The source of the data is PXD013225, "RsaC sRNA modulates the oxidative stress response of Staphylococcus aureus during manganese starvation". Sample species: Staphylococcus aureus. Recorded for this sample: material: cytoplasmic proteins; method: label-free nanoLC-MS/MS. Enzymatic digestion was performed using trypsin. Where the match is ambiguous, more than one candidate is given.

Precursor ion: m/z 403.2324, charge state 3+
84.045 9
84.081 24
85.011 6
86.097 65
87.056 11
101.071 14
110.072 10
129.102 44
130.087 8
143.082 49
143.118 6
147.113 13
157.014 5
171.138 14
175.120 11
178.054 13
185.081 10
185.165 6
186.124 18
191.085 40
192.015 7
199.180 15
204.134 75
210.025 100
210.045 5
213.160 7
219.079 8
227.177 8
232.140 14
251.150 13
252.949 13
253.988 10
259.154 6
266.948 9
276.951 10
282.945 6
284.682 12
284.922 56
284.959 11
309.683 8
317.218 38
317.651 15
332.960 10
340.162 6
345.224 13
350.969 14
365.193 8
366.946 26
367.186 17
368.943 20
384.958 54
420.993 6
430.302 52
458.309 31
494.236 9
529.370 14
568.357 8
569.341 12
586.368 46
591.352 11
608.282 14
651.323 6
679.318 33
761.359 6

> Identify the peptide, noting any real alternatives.
LHNENAVLIGK, very high

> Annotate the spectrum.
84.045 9 immonium E-H2O
84.081 24 immonium K-NH3
85.011 6 ?
86.097 65 immonium L/I
87.056 11 immonium N
101.071 14 ?
110.072 10 immonium H
129.102 44 y1-H2O+
130.087 8 y1-NH3+
143.082 49 ?
143.118 6 ?
147.113 13 y1+
157.014 5 ?
171.138 14 ?
175.120 11 ?
178.054 13 ?
185.081 10 ?
185.165 6 ?
186.124 18 y2-H2O+
191.085 40 ?
192.015 7 ?
199.180 15 ?
204.134 75 y2+
210.025 100 ?
210.045 5 ?
213.160 7 ?
219.079 8 ?
227.177 8 ?
232.140 14 ?
251.150 13 b2+
252.949 13 ?
253.988 10 ?
259.154 6 ?
266.948 9 ?
276.951 10 ?
282.945 6 ?
284.682 12 ?
284.922 56 ?
284.959 11 ?
309.683 8 ?
317.218 38 y3+
317.651 15 ?
332.960 10 ?
340.162 6 b6++
345.224 13 ?
350.969 14 ?
365.193 8 b3+
366.946 26 ?
367.186 17 ?
368.943 20 ?
384.958 54 ?
420.993 6 ?
430.302 52 y4+
458.309 31 ?
494.236 9 b4+
529.370 14 y5+
568.357 8 ?
569.341 12 ?
586.368 46 ?
591.352 11 ?
608.282 14 b5+
651.323 6 a6+
679.318 33 b6+
761.359 6 b7-NH3+

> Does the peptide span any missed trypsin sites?
None were missed.

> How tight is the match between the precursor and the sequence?
Taking 403.2313 as the calculated m/z, the error equals +2.7 ppm.

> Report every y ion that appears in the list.
y1, y2, y3, y4 and y5.

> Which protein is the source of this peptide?
Glutamyl-tRNA(Gln) amidotransferase subunit A (gatA, Q9RF07), residues 111 to 121 (shared; other genes: 2).